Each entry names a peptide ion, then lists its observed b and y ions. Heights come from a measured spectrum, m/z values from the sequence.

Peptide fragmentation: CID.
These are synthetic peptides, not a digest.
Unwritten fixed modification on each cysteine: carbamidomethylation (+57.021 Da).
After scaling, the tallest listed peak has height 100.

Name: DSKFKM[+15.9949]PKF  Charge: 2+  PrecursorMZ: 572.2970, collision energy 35
peak 941.528 / 1 <y7>
peak 813.433 / 33 <y6>
peak 753.360 / 6 <b6>
peak 666.364 / 15 <y5>
peak 606.325 / 6 <b5>
peak 538.269 / 10 <y4>
peak 514.784 / 100 <y8++>
peak 489.758 / 60 <b8++>
peak 478.230 / 12 <b4>
peak 471.267 / 23 <y7++>
peak 391.234 / 14 <y3>
peak 331.161 / 3 <b3>
peak 294.181 / 3 <y2>

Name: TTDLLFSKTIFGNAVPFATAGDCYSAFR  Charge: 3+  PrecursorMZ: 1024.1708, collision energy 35
peak 1608.863 / 39 <b15>
peak 1561.710 / 2 <y14>
peak 1509.795 / 4 <b14>
peak 1462.642 / 93 <y13>
peak 1448.697 / 12 <b27++>
peak 1438.758 / 3 <b13>
peak 1375.162 / 3 <b26++>
peak 1365.589 / 3 <y12>
peak 1339.644 / 6 <b25++>
peak 1324.715 / 3 <b12>
peak 1320.649 / 3 <y24++>
peak 1296.128 / 7 <b24++>
peak 1267.693 / 10 <b11>
peak 1264.107 / 1 <y23++>
peak 1218.521 / 13 <y11>
peak 1214.596 / 4 <b23++>
peak 1190.573 / 5 <y22++>
peak 1147.484 / 26 <y10>
peak 1134.581 / 2 <b22++>
peak 1120.625 / 9 <b10>
peak 1083.010 / 4 <y20++>
peak 1077.068 / 3 <b21++>
peak 1048.557 / 10 <b20++>
peak 1046.436 / 15 <y9>
peak 1013.038 / 4 <b19++>
peak 1007.541 / 3 <b9>
peak 975.399 / 56 <y8>
peak 962.514 / 11 <b18++>
peak 926.996 / 6 <b17++>
peak 918.377 / 20 <y7>
peak 906.493 / 5 <b8>
peak 902.410 / 8 <y17++>
peak 873.899 / 3 <y16++>
peak 853.462 / 1 <b16++>
peak 816.877 / 2 <y15++>
peak 804.935 / 30 <b15++>
peak 803.350 / 9 <y6>
peak 781.359 / 11 <y14++>
peak 778.398 / 4 <b7>
peak 755.401 / 51 <b14++>
peak 731.825 / 100 <y13++>
peak 691.366 / 4 <b6>
peak 683.298 / 1 <y12++>
peak 662.861 / 1 <b12++>
peak 643.320 / 4 <y5>
peak 609.764 / 1 <y11++>
peak 544.298 / 3 <b5>
peak 488.203 / 1 <y8++>
peak 480.257 / 6 <y4>
peak 431.214 / 2 <b4>
peak 393.224 / 4 <y3>
peak 322.187 / 2 <y2>

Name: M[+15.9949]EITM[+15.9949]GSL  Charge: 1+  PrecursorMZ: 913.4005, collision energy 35
peak 782.306 / 100 <b7>
peak 766.365 / 2 <y7>
peak 695.274 / 27 <b6>
peak 638.252 / 46 <b5>
peak 637.323 / 32 <y6>
peak 524.238 / 84 <y5>
peak 491.217 / 18 <b4>
peak 423.191 / 14 <y4>
peak 390.169 / 16 <b3>
peak 277.085 / 4 <b2>

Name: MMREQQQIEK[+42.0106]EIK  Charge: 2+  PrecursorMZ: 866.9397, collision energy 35
peak 1586.766 / 37 <b12>
peak 1473.682 / 100 <b11>
peak 1470.791 / 1 <y11>
peak 1344.640 / 41 <b10>
peak 1314.690 / 12 <y10>
peak 1185.647 / 9 <y9>
peak 1174.534 / 100 <b9>
peak 1057.589 / 8 <y8>
peak 1045.492 / 86 <b8>
peak 932.408 / 37 <b7>
peak 929.530 / 10 <y7>
peak 804.349 / 35 <b6>
peak 801.472 / 26 <y6>
peak 793.887 / 6 <b12++>
peak 737.345 / 42 <b11++>
peak 735.899 / 6 <y11++>
peak 688.388 / 36 <y5>
peak 676.291 / 23 <b5>
peak 672.824 / 28 <b10++>
peak 593.327 / 1 <y9++>
peak 587.771 / 1 <b9++>
peak 559.345 / 45 <y4>
peak 548.232 / 11 <b4>
peak 523.250 / 2 <b8++>
peak 466.707 / 2 <b7++>
peak 419.189 / 9 <b3>
peak 401.239 / 2 <y6++>
peak 389.239 / 9 <y3>
peak 260.197 / 10 <y2>